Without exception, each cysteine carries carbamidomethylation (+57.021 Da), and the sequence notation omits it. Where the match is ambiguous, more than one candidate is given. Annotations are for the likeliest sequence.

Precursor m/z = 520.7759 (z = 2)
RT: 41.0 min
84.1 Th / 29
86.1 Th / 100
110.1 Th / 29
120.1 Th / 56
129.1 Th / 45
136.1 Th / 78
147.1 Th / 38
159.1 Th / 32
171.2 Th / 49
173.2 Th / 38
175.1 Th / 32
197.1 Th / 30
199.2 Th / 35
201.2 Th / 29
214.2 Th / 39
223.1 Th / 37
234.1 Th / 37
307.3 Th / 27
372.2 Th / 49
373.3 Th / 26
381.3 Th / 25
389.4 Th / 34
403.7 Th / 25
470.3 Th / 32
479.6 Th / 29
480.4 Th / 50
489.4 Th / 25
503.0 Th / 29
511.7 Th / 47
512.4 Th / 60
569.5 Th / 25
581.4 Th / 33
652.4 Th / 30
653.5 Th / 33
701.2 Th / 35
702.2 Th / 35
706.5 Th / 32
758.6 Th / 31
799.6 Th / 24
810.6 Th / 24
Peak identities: 86.1 -> imm. L/I, 120.1 -> imm. F, 129.1 -> y1-18, 147.1 -> y1, 214.2 -> a2, 234.1 -> y2, 372.2 -> b3-17, 381.3 -> y3, 389.4 -> b3, 511.7 -> precursor-18(2+), 581.4 -> y5, 652.4 -> y6, 799.6 -> y7
Potential peptides: {"QIM[Oxidation]ASIFSK": "99%"}
Modifications: oxidation on M3
Molecular formula: C46H77N11O14S
Explained intensity: 37%
Bond coverage: 6 of 8
From protein: glutamate dehydrogenase (NADP(+)) (TGME49_293180, A0A125YZM4)
Residues: 533-541
Measured neutral mass: 1039.537 Da
Order taken from the database: Q1-I2, S5-I6

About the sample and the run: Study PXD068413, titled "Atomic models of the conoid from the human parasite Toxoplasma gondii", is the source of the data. The sample was sourced from Toxoplasma gondii. Protease for the digest: trypsin. Instrument of acquisition: Orbitrap Eclipse. Fragments were measured at unit resolution, so match them within 0.5 m/z.